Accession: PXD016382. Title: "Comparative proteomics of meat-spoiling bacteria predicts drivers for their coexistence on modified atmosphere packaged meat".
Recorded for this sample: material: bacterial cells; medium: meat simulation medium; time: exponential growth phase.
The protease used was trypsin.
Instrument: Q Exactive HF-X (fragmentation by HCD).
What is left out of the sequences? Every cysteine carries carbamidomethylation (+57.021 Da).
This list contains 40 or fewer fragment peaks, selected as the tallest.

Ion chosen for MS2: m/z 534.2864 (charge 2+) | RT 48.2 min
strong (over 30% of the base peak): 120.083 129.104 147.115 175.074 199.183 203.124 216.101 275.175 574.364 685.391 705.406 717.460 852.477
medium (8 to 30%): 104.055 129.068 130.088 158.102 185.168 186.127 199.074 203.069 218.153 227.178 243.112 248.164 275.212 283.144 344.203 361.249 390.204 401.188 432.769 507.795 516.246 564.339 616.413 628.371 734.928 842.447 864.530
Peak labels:
147.115  y1+ +K
248.164  y2+ +T
361.249  y3+ +I
574.364  y5+ +NV
705.406  y6+ +M
852.477  y7+ +F
216.101  b2+ +TN
129.104  y1-H2O+
130.088  y1-NH3+
344.203  y6-H2O++
199.074  b2-NH3+
104.055  Imm-M
120.083  Imm-F
Assignment: TNFMNVITK
Estimated confidence: good
Other possibilities: none
Theoretical neutral mass: 1066.5481 Da
Mass error: +9.5 ppm
Explained intensity: 42%
Cleavages seen: 6 of 8
Order taken from the database: T1-N2, N5-V6